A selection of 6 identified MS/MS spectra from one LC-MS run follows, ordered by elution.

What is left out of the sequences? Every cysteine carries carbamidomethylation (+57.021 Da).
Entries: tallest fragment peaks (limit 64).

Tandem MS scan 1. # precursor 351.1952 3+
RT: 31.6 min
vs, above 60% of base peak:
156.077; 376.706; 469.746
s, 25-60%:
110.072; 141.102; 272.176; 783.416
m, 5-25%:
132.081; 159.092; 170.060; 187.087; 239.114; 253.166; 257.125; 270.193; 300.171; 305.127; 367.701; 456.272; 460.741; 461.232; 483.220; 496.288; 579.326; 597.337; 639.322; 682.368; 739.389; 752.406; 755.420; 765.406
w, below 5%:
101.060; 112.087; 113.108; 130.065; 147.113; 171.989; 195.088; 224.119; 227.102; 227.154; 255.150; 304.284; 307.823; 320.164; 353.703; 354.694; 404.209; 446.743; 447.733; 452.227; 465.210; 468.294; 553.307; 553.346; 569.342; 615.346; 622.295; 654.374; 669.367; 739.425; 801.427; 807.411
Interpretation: LWLRPETH
Certainty: 99%
Identified fragments: 110.07 = imm(H), 112.09 = imm(R-NH3), 156.08 = y1, 159.09 = imm(W), 227.10 = int PE, 239.11 = y2-H2O, 257.13 = y2, 270.19 = int LR, 272.18 = a2, 300.17 = b2, 320.16 = y5 2+, 367.70 = y6-H2O 2+, 376.71 = y6 2+, 456.27 = int WLR, 460.74 = y7-H2O 2+, 461.23 = y7-NH3 2+, 465.21 = y4-H2O, 469.75 = y7 2+, 483.22 = y4, 496.29 = int LRPE, 622.30 = y5-NH3, 639.32 = y5, 752.41 = y6

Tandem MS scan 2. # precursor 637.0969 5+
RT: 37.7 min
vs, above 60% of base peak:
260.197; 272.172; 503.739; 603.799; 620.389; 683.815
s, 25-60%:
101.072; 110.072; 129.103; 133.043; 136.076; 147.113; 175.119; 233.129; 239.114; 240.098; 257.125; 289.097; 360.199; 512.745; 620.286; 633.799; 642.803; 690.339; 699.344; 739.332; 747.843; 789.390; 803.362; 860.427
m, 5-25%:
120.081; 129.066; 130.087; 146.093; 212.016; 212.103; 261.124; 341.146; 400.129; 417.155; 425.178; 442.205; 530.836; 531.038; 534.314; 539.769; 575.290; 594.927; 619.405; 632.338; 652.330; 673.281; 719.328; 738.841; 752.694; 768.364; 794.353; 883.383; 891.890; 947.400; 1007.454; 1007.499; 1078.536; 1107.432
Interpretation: [+42.0106]-M[+15.9949]RKHTGEKPYLCQQCGAAFAHNYDLK
Certainty: 90%
Identified fragments: 101.07 = imm(Q), 110.07 = imm(H), 120.08 = imm(F), 129.10 = y1-H2O, 130.09 = y1-NH3, 133.04 = imm(C(cam)), 136.08 = imm(Y), 147.11 = y1, 260.20 = y2, 289.10 = int CGA, 417.16 = int CQQ, 425.18 = int HTGE, 539.77 = y9 2+, 575.29 = y10 2+, 594.93 = y15 3+, 603.80 = y11 2+, 652.33 = y5, 683.82 = y12 2+, 719.33 = y18 3+, 738.84 = y13-H2O 2+, 739.33 = y13-NH3 2+, 747.84 = y13 2+, 789.39 = y6, 803.36 = y14-NH3 2+, 860.43 = y7, 883.38 = y15-NH3 2+, 891.89 = y15 2+, 1007.50 = y8, 1078.54 = y9

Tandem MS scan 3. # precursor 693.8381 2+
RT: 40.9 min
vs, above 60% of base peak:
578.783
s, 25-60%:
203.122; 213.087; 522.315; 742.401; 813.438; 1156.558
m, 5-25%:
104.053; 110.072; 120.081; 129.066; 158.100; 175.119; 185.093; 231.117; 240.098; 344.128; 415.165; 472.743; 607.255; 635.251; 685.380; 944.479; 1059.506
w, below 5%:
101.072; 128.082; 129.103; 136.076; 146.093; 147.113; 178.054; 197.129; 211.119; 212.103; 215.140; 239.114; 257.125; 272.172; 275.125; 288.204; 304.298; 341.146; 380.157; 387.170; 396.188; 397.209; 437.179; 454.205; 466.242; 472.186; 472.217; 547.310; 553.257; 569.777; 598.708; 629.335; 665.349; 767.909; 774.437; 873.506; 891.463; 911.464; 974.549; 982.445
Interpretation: MVPDMAGYPHIR
Certainty: 99%
Identified fragments: 101.07 = int AG-CO, 104.05 = imm(M), 110.07 = imm(H), 129.07 = int AG, 136.08 = imm(Y), 175.12 = y1, 185.09 = int PD-CO, 197.13 = int VP, 203.12 = a2, 213.09 = int PD, 231.12 = b2, 288.20 = y2, 344.13 = int PDM, 415.17 = int PDMA, 472.19 = int PDMAG, 472.74 = y8 2+, 522.32 = y4, 569.78 = y10-H2O 2+, 578.78 = y10 2+, 635.25 = int PDMAGY, 685.38 = y5, 742.40 = y6, 813.44 = y7, 944.48 = y8, 1059.51 = y9, 1156.56 = y10

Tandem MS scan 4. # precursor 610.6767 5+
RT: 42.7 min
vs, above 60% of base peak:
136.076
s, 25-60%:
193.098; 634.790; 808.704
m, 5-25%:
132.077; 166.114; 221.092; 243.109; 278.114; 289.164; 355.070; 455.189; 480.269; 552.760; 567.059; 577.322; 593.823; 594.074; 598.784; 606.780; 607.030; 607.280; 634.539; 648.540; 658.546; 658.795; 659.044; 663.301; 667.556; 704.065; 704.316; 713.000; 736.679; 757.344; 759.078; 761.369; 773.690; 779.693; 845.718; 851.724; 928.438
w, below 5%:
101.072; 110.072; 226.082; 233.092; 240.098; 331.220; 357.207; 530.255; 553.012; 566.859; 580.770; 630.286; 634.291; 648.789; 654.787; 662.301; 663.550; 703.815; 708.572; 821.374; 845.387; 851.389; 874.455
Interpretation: GYYNQSEAGSHTLQWMHGCELGPDRR
Certainty: 99%
Identified fragments: 101.07 = imm(Q), 110.07 = imm(H), 136.08 = imm(Y), 166.11 = y2 2+, 193.10 = a2, 221.09 = b2, 243.11 = int NQ, 278.11 = int YN, 331.22 = y2, 357.21 = y6 2+, 455.19 = int WMH, 530.26 = y9 2+, 598.78 = y10 2+, 713.00 = y18 3+, 736.68 = y19 3+, 757.34 = y12 2+, 779.69 = y20 3+, 808.70 = y21 3+, 821.37 = y13 2+, 851.39 = y22 3+, 851.72 = y22 3+ isotope, 928.44 = y15 2+

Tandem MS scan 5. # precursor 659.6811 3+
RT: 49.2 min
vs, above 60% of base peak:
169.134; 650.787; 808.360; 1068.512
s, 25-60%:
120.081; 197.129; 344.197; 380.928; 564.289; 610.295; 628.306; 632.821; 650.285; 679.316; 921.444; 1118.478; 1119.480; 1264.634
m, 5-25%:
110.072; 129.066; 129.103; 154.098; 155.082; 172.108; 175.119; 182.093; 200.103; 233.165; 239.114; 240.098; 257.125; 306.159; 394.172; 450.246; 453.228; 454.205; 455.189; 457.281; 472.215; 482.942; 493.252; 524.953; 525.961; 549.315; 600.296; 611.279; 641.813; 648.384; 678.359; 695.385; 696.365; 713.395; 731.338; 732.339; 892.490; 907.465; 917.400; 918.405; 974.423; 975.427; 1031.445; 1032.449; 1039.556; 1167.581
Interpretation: [+43.0058]-GSQRIKPVFIEDANFGR
Certainty: 99%
Identified fragments: 120.08 = imm(F), 175.12 = y1, 344.20 = int PVF, 457.28 = int PVFI, 493.25 = y4, 564.29 = y5, 632.82 = y11 2+, 679.32 = y6, 808.36 = y7, 921.44 = y8, 1068.51 = y9, 1167.58 = y10, 1264.63 = y11

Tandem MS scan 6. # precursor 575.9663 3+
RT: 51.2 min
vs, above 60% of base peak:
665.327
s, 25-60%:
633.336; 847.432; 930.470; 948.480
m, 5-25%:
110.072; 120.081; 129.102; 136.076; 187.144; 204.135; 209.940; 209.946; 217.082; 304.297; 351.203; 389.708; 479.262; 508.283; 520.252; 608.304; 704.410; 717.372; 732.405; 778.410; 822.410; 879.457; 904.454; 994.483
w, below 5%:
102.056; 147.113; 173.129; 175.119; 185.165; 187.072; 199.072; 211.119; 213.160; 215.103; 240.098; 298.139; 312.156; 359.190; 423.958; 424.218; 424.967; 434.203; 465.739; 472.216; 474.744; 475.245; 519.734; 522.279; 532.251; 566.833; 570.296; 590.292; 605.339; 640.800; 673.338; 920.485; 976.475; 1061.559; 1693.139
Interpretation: ARYEIVDTLGEGAFGK
Certainty: 99%
Identified fragments: 102.06 = imm(E), 120.08 = imm(F), 129.10 = y1-H2O, 136.08 = imm(Y), 147.11 = y1, 185.17 = int IV-CO, 187.07 = int GE, 199.07 = int DT-H2O, 204.14 = y2, 211.12 = b2-NH3, 213.16 = int IV, 215.10 = int VD, 217.08 = int DT, 351.20 = y3, 389.71 = y8 2+, 424.22 = b7 2+, 465.74 = b8-H2O 2+, 474.74 = b8 2+, 479.26 = y5, 520.25 = b4, 522.28 = b9-H2O 2+, 570.30 = prec-NH3 3+, 590.29 = y6-H2O, 605.34 = a5, 608.30 = y6, 633.34 = b5, 665.33 = y7, 704.41 = a6, 732.41 = b6, 778.41 = y8, 847.43 = b7, 879.46 = y9, 920.49 = a8, 930.47 = b8-H2O, 948.48 = b8, 976.48 = y10-H2O, 994.48 = y10, 1061.56 = b9

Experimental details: Sample species: Homo sapiens. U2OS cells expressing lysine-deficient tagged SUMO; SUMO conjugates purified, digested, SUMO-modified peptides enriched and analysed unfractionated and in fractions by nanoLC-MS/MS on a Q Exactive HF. The sample: strain: U2OS; material: cells; method: Q Exactive HF; fraction: F4. Fragmentation mode: HCD.